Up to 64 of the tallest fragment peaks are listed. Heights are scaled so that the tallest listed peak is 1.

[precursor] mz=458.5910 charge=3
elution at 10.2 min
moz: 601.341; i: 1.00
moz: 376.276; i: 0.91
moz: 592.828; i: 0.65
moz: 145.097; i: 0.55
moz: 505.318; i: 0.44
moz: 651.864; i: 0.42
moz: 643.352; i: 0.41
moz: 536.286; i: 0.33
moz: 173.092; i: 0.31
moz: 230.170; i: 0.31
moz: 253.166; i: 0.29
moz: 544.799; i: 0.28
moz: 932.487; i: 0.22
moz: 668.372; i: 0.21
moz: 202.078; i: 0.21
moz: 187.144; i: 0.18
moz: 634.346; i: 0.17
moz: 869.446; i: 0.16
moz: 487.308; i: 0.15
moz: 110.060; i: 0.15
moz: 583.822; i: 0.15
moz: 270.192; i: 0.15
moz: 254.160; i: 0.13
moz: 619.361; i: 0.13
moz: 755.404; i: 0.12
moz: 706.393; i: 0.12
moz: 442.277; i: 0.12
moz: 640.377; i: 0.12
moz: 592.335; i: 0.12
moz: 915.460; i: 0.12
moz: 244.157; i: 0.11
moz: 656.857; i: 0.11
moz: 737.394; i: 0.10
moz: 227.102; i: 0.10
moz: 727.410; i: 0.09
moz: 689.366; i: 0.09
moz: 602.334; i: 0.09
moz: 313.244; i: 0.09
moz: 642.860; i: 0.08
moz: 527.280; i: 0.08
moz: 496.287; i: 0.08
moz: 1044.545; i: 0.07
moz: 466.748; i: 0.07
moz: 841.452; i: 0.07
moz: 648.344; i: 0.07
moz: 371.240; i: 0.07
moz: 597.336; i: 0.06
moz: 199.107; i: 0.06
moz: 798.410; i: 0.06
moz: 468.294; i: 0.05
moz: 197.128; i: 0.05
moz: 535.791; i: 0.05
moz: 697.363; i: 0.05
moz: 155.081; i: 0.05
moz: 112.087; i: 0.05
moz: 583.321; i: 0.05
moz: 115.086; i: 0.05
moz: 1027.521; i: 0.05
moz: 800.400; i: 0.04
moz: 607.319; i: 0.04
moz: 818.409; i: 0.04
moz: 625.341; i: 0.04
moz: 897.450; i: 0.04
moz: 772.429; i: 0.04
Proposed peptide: ATIRPESNEK[TMT6plex]
P(correct): 99%
PTMs: a TMT 6/10/11-plex tag on K10
Molecular formula: C55[13C]4H101N16[15N]O20
Monoisotopic mass: 1372.7513 Da
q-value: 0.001
From protein: OmpA family protein (EU348_05920, A0A411DK54)
Identified fragments: 112.087 -> imm R-NH3, 145.097 -> a2+, 155.081 -> b2-H2O+, 173.092 -> b2+, 199.107 -> internal-PE-CO, 227.102 -> internal-PE, 230.170 -> tag ion, 244.157 -> y2-H2O++, 253.166 -> y2++, 254.160 -> internal-RP, 270.192 -> internal-IR, 371.240 -> internal-TIR, 376.276 -> y1+, 442.277 -> b4+, 466.748 -> y6++, 468.294 -> internal-TIRP, 487.308 -> y2-H2O+, 496.287 -> internal-IRPE, 505.318 -> y2+, 535.791 -> y7-H2O++, 536.286 -> y7-NH3++, 544.799 -> y7++, 592.335 -> y8-H2O++, 592.828 -> y8-NH3++, 601.341 -> y8++, 602.334 -> y3-NH3+, 619.361 -> y3+, 640.377 -> a6+, 642.860 -> y9-H2O++, 643.352 -> y9-NH3++, 651.864 -> y9++, 668.372 -> b6+, 689.366 -> y4-NH3+, 706.393 -> y4+, 727.410 -> a7+, 737.394 -> b7-H2O+, 755.404 -> b7+, 818.409 -> y5-NH3+, 841.452 -> a8+, 869.446 -> b8+, 915.460 -> y6-NH3+, 932.487 -> y6+

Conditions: This one is from Chryseobacterium sp. P567. Recorded for this sample: strain: WX1; material: cells; time: 24 h; medium: doxycycline degradation medium. Proteins were subjected to digestion with trypsin. Mass spectrometer Orbitrap Exploris 480, fragmentation HCD.